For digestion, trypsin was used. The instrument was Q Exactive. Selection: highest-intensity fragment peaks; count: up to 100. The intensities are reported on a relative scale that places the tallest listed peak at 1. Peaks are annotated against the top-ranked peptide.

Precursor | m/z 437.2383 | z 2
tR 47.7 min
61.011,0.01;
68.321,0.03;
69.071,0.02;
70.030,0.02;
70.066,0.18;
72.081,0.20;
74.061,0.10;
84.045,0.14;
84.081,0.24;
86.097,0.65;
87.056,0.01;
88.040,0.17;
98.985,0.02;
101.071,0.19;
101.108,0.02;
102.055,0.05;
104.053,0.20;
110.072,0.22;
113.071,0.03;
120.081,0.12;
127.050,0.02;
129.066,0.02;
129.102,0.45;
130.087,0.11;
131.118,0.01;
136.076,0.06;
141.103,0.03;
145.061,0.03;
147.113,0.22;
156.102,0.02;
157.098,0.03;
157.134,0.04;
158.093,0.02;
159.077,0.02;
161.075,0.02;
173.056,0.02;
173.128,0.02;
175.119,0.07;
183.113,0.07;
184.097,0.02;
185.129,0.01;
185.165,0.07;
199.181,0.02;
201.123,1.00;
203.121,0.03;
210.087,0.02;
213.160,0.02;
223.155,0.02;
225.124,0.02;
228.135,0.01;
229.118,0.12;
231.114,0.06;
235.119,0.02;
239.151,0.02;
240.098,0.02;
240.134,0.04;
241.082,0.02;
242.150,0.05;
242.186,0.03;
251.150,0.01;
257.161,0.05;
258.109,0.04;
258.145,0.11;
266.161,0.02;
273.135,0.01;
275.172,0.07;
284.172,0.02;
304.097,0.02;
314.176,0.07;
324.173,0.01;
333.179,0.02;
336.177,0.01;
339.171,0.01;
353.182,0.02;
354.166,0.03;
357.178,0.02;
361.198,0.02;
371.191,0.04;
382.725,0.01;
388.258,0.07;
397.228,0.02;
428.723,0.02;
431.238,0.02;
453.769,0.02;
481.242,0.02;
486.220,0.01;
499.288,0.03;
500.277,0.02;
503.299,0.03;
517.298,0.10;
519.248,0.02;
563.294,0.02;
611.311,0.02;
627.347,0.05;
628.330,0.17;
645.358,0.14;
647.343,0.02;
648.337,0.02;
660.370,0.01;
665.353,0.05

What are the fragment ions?
m/z 147.113: y1 +K
m/z 275.172: y2 +Q
m/z 388.258: y3 +L
m/z 517.298: y4 +E
m/z 645.358: y5 +Q
m/z 229.118: b2 +DL
m/z 357.178: b3 +Q
m/z 486.220: b4 +E
m/z 129.102: y1-H2O
m/z 130.087: y1-NH3
m/z 257.161: y2-H2O
m/z 258.145: y2-NH3
m/z 499.288: y4-H2O
m/z 500.277: y4-NH3
m/z 627.347: y5-H2O
m/z 628.330: y5-NH3
m/z 314.176: y5-H2O²⁺
m/z 339.171: b3-H2O
m/z 88.040: a1
m/z 201.123: a2
m/z 428.723: parent-NH3²⁺
m/z 240.098: internal QE-H2O
m/z 242.150: internal LQ
m/z 258.109: internal QE
m/z 353.182: internal LQE-H2O
m/z 371.191: internal LQE
m/z 84.045: imm. E-H2O
m/z 84.081: imm. K-NH3
m/z 86.097: imm. L/I
m/z 101.071: imm. Q
m/z 101.108: imm. K
m/z 102.055: imm. E

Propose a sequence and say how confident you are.
DLQELQK (confidence 99%)

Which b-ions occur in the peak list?
b2, b3 and b4.

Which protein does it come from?
Lipid droplet assembly factor 1 (LDAF1, Q96B96, Homo sapiens), residues 12 to 18.